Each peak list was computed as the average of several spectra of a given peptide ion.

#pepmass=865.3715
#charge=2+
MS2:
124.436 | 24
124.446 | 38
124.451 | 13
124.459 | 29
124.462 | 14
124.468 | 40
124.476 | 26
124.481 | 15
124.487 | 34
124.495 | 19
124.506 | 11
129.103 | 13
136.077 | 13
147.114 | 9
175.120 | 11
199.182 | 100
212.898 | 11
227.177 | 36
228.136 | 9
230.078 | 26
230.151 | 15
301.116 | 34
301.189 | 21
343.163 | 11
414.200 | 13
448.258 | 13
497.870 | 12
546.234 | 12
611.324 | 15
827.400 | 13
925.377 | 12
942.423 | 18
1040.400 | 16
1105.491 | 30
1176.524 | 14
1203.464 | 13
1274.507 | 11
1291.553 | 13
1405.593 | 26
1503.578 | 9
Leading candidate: LINDAYDSEYFAT[+79.9663]K (prob. 0.99)
Calculated monoisotopic mass: 1728.7284 Da | Bond coverage: 7 of 13 | Species: Escherichia coli
Assignments: 129.103 y1-H2O; 136.077 imm(Y); 147.114 y1; 199.182 a2; 227.177 b2; 228.136 internal-IN; 230.078 internal-ND; 230.151 y2-H3PO4; 301.116 internal-NDA; 301.189 y3-H3PO4; 343.163 internal-IND; 414.200 y7-H3PO4^2+; 448.258 y4-H3PO4; 546.234 y4; 611.324 y5-H3PO4; 827.400 y7-H3PO4; 925.377 y7; 942.423 y8-H3PO4; 1040.400 y8; 1105.491 y9-H3PO4; 1176.524 y10-H3PO4; 1203.464 y9; 1274.507 y10; 1291.553 y11-H3PO4; 1405.593 y12-H3PO4; 1503.578 y12

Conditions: The biological source of the sample is Escherichia coli. The spectra were recorded with HCD fragmentation.